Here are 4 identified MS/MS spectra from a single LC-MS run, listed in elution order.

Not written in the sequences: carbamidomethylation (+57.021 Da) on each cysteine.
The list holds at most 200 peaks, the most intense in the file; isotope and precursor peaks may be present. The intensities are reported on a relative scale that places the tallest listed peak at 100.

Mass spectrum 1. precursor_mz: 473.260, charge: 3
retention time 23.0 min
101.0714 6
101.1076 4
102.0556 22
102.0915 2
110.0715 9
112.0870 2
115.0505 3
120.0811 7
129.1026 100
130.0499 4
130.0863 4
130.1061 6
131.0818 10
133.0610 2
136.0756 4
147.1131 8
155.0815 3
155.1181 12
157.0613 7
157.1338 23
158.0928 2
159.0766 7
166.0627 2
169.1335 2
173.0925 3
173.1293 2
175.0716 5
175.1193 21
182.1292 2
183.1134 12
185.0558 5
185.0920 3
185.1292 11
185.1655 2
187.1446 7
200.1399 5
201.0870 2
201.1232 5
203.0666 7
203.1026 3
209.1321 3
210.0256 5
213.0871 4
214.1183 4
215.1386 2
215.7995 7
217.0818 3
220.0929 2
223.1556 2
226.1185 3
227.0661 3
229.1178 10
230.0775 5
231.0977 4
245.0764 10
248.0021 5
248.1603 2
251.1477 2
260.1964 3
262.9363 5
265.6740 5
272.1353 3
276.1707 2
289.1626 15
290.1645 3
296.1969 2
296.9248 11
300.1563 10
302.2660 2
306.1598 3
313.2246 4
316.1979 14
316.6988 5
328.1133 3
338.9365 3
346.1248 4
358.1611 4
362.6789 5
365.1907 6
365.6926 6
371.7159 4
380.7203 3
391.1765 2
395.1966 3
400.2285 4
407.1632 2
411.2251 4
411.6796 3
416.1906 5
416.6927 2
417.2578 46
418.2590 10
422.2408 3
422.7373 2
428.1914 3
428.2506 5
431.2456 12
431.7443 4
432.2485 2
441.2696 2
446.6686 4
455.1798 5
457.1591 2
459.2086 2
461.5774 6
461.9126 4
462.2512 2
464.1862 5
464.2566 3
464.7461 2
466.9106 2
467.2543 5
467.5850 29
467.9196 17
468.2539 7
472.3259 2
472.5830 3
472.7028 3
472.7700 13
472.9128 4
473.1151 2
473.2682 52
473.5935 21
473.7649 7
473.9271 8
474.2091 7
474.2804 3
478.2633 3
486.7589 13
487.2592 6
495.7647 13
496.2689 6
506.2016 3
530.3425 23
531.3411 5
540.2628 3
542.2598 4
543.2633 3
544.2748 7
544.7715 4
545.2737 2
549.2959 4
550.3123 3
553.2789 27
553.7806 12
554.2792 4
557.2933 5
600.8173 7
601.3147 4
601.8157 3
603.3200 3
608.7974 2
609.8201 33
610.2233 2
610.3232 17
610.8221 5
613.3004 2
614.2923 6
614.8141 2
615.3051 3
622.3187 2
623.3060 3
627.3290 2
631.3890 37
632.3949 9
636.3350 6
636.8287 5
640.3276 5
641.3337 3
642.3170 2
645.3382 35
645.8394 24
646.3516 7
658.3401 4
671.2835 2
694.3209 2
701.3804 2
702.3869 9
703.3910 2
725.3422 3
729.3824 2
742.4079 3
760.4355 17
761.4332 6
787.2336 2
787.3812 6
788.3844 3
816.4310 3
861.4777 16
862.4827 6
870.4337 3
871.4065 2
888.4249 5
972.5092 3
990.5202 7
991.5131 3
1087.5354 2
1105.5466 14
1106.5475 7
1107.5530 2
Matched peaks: a1 at 101.1076 | imm. E at 102.0556 | imm. R-NH3 at 112.0870 | int(AL-CO) at 157.1338 | y1-NH3 at 158.0928 | y1 at 175.1193 | b2-H2O at 182.1292 | b2-NH3 at 183.1134 | int(AL) at 185.1292 | int(TI-CO) at 187.1446 | b2 at 200.1399 | int(LD-CO) at 201.1232 | int(ET-CO) at 203.1026 | y3++ at 209.1321 | int(ET-H2O) at 213.0871 | int(TI) at 215.1386 | int(DE-CO) at 217.0818 | int(DE-H2O) at 227.0661 | int(LD) at 229.1178 | int(ET) at 231.0977 | int(DE) at 245.0764 | y4++ at 265.6740 | y2-NH3 at 272.1353 | y2 at 289.1626 | y2 isotope at 290.1645 | b3-NH3 at 296.1969 | int(ALD) at 300.1563 | b3 at 313.2246 | y5++ at 316.1979 | y5++ isotope at 316.6988 | int(DET-H2O) at 328.1133 | int(DET) at 346.1248 | int(LDE) at 358.1611 | y6-H2O++ at 371.7159 | y6++ at 380.7203 | y3-NH3 at 400.2285 | b4-NH3 at 411.2251 | y3 at 417.2578 | y3 isotope at 418.2590 | y7-H2O++ at 422.2408 | b4 at 428.2506 | y7++ at 431.2456 | y7++ isotope at 431.7443 | y7++ 2nd isotope at 432.2485 | int(LDET) at 459.2086 | prec-H2O+++ at 467.2543 | prec-NH3+++ at 467.5850 | prec-NH3+++ isotope at 467.9196 | prec-NH3+++ 2nd isotope at 468.2539 | y8-H2O++ at 486.7589 | y8-H2O++ isotope at 487.2592 | y8++ at 495.7647 | y8++ isotope at 496.2689 | y4 at 530.3425 | y4 isotope at 531.3411 | b5-NH3 at 540.2628 | y9-H2O++ at 544.2748 | y9-H2O++ isotope at 544.7715 | y9-H2O++ 2nd isotope at 545.2737 | y9++ at 553.2789 | y9++ isotope at 553.7806 | y9++ 2nd isotope at 554.2792 | b5 at 557.2933 | y10-H2O++ at 600.8173 | y10-H2O++ isotope at 601.3147 | y10-H2O++ 2nd isotope at 601.8157 | y10++ at 609.8201 | y10++ isotope at 610.3232 | y10++ 2nd isotope at 610.8221 | y5 at 631.3890 | y5 isotope at 632.3949 | y11-H2O++ at 636.3350 | y11-NH3++ at 636.8287 | b6-H2O at 640.3276 | b6-H2O isotope at 641.3337 | y11++ at 645.3382 | y11++ isotope at 645.8394 | b6 at 658.3401 | y6 at 760.4355 | y6 isotope at 761.4332 | b7 at 787.3812 | b7 isotope at 788.3844 | y7 at 861.4777 | y7 isotope at 862.4827 | b8-NH3 at 871.4065 | b8 at 888.4249 | y8-H2O at 972.5092 | y8 at 990.5202 | y9-H2O at 1087.5354 | y9 at 1105.5466 | y9 isotope at 1106.5475 | y9 2nd isotope at 1107.5530
Peptide: KALDETETIKNR
Confidence: secure, 99%
Calculated monoisotopic mass: 1416.7573 Da; Explained intensity: 58%; Bond coverage: 11 of 11

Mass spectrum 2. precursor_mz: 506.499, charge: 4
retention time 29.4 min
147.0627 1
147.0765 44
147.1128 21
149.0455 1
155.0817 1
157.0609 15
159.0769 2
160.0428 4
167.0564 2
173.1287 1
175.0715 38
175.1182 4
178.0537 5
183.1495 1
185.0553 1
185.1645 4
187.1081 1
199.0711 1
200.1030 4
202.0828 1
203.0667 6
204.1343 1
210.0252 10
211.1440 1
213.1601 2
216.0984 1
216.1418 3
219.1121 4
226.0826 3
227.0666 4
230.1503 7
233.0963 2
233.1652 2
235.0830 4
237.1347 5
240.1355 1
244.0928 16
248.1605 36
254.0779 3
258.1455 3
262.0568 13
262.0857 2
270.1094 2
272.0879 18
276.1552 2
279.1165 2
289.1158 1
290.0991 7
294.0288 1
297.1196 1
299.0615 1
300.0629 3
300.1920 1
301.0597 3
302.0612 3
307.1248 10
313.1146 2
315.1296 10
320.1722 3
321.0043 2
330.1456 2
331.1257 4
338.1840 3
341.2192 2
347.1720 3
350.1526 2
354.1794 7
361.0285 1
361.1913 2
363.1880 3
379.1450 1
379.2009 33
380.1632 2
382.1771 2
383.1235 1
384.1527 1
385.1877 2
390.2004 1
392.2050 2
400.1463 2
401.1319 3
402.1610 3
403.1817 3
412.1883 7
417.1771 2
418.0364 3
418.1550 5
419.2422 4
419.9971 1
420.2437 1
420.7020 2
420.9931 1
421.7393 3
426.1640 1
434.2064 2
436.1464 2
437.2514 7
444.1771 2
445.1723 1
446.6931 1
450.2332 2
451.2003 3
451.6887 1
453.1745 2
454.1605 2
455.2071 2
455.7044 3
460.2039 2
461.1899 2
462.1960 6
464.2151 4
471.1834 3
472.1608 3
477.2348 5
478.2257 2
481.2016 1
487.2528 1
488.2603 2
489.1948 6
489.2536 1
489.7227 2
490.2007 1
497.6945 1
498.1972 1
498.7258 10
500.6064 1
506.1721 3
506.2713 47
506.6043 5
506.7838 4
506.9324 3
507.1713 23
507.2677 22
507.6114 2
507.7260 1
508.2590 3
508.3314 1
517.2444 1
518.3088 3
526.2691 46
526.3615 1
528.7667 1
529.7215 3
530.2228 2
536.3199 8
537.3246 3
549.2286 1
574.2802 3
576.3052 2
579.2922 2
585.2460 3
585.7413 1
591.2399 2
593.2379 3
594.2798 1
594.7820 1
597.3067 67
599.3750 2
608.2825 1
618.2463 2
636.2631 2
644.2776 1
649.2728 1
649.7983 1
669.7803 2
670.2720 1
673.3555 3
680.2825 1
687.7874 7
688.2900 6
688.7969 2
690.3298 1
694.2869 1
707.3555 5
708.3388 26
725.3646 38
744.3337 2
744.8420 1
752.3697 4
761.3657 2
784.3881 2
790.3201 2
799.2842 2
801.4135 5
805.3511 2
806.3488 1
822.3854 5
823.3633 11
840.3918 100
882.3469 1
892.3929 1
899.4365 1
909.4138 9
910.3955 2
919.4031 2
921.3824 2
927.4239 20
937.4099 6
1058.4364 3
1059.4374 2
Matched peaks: y1 at 147.1128 | b2 at 237.1347 | y2-H2O at 258.1455 | y2 at 276.1552 | b3-H2O at 320.1722 | b3 at 338.1840 | y3 at 390.2004 | b8++ at 419.2422 | b4 at 437.2514 | y4-NH3 at 460.2039 | y8++ at 461.1899 | y4 at 477.2348 | b5-H2O at 518.3088 | y9++ at 529.7215 | y9++ isotope at 530.2228 | b5 at 536.3199 | b5 isotope at 537.3246 | y5 at 576.3052 | y10-NH3++ at 585.2460 | y11++ at 644.2776 | y12++ at 687.7874 | y12++ isotope at 688.2900 | y12++ 2nd isotope at 688.7969 | y13++ at 744.3337 | y13++ isotope at 744.8420 | y8 at 921.3824 | y9 at 1058.4364 | y9 isotope at 1059.4374
Peptide: VHTVVISTQHDDDVSNEK
Confidence: probable, 90%
Calculated monoisotopic mass: 2021.9654 Da; Explained intensity: 9%; Bond coverage: 14 of 17

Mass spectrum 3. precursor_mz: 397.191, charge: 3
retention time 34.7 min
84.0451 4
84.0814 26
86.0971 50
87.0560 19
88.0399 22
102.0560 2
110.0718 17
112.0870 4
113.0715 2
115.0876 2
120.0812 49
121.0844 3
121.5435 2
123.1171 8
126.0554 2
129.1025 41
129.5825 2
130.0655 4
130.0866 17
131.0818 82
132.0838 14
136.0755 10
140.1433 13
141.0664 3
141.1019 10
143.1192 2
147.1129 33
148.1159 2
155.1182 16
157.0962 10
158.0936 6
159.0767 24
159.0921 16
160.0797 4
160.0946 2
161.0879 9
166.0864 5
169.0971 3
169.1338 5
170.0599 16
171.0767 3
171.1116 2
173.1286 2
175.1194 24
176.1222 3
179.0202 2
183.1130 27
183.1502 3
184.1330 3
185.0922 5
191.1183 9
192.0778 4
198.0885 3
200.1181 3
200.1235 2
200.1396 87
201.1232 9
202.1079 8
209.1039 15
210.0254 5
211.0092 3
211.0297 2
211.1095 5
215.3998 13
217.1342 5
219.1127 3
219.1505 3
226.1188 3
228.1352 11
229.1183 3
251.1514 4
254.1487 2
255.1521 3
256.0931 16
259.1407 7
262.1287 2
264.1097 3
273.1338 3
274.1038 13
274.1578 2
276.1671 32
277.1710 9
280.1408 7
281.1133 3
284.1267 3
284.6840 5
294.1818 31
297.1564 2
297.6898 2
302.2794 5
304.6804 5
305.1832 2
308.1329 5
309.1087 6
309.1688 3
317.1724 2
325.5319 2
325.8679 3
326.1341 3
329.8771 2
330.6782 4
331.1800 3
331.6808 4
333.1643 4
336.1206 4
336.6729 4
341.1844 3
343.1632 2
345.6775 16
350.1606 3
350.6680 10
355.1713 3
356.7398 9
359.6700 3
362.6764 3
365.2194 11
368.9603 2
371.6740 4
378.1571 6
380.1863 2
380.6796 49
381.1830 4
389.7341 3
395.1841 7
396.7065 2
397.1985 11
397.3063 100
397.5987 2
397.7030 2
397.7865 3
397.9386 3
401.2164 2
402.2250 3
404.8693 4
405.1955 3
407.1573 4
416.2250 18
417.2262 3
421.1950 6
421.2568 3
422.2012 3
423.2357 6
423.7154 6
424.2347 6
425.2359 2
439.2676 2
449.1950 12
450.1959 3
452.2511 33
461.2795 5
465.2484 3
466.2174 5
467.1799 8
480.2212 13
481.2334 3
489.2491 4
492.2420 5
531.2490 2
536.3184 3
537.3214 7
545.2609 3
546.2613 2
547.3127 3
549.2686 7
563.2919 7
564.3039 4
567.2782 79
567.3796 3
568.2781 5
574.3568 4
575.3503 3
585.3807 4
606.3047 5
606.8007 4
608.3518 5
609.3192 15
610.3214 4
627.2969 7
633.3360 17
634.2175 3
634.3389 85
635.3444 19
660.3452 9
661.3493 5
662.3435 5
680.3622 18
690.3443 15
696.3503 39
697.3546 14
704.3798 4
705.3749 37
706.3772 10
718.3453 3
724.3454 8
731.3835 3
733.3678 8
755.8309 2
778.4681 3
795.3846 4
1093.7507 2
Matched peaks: imm. H at 110.0718 | imm. R-NH3 at 112.0870 | imm. F at 120.0812 | imm. F isotope at 121.0844 | y2-H2O++ at 129.5825 | y1-NH3 at 158.0936 | imm. W at 159.0921 | imm. W isotope at 160.0946 | y1 at 175.1194 | y1 isotope at 176.1222 | y2-NH3 at 259.1407 | b5-H2O++ at 273.1338 | y2 at 276.1671 | y2 isotope at 277.1710 | y6-CH4SO++ at 330.6782 | y6-CH4SO++ isotope at 331.1800 | y6++ at 362.6764 | b3 at 395.1841 | y3-H2O at 405.1955 | y4-CH4SO at 416.2250 | y4-CH4SO isotope at 417.2262 | b4 at 466.2174 | y4 at 480.2212 | b5-H2O at 545.2609 | b5-H2O isotope at 546.2613 | y5-CH4SO at 563.2919 | y5 at 627.2969 | y6-CH4SO at 660.3452 | y6-CH4SO isotope at 661.3493 | y6 at 724.3454 | y7-CH4SO at 731.3835 | y7 at 795.3846
Peptide: WAHAPFGM[Oxidation]TR
Confidence: probable, 90%
Calculated monoisotopic mass: 1188.5498 Da; Explained intensity: 14%; Bond coverage: 6 of 9

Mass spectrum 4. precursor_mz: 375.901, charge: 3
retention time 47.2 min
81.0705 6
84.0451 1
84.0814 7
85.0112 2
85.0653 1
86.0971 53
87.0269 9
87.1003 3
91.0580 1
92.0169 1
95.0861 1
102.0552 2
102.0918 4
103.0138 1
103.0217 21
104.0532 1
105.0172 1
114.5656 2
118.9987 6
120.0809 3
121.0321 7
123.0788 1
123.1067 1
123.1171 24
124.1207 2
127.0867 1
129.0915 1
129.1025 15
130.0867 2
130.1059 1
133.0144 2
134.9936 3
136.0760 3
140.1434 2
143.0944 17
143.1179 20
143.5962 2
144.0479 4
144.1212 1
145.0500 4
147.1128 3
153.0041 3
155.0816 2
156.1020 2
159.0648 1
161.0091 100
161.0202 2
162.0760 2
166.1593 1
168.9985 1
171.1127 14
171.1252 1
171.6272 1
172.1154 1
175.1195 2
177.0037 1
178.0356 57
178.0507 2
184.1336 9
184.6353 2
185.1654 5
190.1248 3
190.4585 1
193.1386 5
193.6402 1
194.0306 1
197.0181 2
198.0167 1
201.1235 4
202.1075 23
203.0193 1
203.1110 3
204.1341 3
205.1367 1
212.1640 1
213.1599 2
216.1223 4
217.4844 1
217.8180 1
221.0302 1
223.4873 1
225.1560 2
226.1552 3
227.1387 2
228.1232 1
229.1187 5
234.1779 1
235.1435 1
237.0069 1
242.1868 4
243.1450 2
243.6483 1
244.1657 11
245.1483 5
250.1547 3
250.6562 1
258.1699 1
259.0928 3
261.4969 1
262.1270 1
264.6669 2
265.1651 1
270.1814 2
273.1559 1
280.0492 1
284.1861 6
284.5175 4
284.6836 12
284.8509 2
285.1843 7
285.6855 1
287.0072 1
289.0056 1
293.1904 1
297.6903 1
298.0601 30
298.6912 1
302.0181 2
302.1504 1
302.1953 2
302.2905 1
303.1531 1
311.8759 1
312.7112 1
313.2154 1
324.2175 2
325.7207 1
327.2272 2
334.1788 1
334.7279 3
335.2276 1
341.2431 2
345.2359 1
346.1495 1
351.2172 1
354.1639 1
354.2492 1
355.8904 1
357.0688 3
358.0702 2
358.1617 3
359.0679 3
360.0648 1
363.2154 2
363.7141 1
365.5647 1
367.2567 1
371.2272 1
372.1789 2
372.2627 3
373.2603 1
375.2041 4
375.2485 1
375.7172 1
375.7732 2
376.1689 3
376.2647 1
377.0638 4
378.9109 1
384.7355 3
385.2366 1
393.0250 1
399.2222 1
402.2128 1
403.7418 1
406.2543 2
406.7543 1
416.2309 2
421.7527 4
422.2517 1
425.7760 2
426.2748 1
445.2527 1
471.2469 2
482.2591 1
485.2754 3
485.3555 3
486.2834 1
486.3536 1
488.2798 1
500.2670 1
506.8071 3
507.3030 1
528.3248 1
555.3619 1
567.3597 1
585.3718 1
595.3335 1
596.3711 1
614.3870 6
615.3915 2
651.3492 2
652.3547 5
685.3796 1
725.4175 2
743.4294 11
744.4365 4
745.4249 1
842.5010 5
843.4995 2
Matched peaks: imm. E-H2O at 84.0451 | imm. K-NH3 at 84.0814 | imm. L/I at 86.0971 | imm. L/I isotope at 87.1003 | imm. E at 102.0552 | y1-H2O at 129.1025 | y1-NH3 at 130.0867 | y1-H2O isotope at 130.1059 | a2 at 143.1179 | a2 isotope at 144.1212 | y1 at 147.1128 | b2 at 171.1127 | b2 isotope at 172.1154 | y2-H2O at 226.1552 | y2-NH3 at 227.1387 | y2 at 244.1657 | int(GLV) at 270.1814 | int(EEL-H2O) at 354.1639 | y3-H2O at 354.2492 | int(VEE) at 358.1617 | y6-H2O++ at 363.2154 | y6-H2O++ isotope at 363.7141 | int(ELK) at 371.2272 | int(EEL) at 372.1789 | y3 at 372.2627 | int(GLVE) at 399.2222 | y7++ at 421.7527 | y7++ isotope at 422.2517 | int(LVEE) at 471.2469 | y9++ at 506.8071 | y5-H2O at 596.3711 | y5 at 614.3870 | y5 isotope at 615.3915 | y6-H2O at 725.4175 | y6 at 743.4294 | y6 isotope at 744.4365 | y7 at 842.5010 | y7 isotope at 843.4995
Peptide: IGLVEELKPK
Confidence: secure, 99%
Calculated monoisotopic mass: 1124.6805 Da; Explained intensity: 26%; Bond coverage: 8 of 9

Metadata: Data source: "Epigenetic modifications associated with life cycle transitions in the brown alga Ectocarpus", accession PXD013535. The origin of the sample is Ectocarpus siliculosus. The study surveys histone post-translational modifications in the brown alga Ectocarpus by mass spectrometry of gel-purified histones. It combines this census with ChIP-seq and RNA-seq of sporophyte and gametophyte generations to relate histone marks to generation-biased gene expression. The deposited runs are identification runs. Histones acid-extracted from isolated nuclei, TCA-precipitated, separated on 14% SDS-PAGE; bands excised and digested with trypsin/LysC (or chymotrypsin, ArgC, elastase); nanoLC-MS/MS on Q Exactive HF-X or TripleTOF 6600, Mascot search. Peptides were produced with trypsin as the protease. The spectra come from Q Exactive HF-X, and fragmentation was by HCD.